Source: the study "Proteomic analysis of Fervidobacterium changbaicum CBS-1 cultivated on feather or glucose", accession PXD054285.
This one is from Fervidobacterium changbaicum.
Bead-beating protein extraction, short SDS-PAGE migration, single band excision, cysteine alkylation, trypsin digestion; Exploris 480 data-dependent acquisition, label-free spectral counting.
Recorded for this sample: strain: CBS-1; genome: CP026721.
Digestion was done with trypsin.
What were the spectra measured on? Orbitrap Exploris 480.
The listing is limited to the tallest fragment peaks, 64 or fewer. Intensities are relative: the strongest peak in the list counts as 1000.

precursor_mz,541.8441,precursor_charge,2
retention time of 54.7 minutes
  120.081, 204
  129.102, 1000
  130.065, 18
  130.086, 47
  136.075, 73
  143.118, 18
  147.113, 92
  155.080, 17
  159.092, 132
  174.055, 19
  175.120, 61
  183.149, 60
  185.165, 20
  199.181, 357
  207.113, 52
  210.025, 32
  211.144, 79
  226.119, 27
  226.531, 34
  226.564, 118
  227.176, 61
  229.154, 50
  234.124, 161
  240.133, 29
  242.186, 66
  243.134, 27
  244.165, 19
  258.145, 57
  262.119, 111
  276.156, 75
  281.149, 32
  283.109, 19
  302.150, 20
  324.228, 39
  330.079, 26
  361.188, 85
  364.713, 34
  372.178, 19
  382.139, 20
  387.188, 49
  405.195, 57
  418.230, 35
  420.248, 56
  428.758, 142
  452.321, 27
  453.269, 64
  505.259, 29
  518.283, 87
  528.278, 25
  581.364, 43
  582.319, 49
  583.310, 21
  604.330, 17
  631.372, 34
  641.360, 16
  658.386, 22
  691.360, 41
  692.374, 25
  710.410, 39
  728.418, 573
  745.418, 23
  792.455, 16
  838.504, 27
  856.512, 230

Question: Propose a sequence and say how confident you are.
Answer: LIKPIIEEK
Match probability: 0.99

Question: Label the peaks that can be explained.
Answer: y1-H2O (129.10), y1-NH3 (130.09), y1 (147.11), a2 (199.18), b2 (227.18), y2-H2O (258.15), y2 (276.16), int. PII (324.23), y6²⁺ (364.71), int. IEE (372.18), y3-H2O (387.19), y3 (405.20), y7-NH3²⁺ (420.25), y7²⁺ (428.76), b4 (452.32), int. PIIE (453.27), y4 (518.28), y5 (631.37), y6-H2O (710.41), y6 (728.42), y7-H2O (838.50), y7 (856.51)

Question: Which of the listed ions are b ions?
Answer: b2 and b4.

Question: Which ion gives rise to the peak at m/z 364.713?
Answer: m/z 364.713 corresponds to y6²⁺, i.e. the last 6 residues (PIIEEK), charge 2+.

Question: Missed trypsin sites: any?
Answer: None were missed.

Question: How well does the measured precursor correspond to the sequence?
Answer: m/z (calc) = 541.8446; error = -1.0 ppm.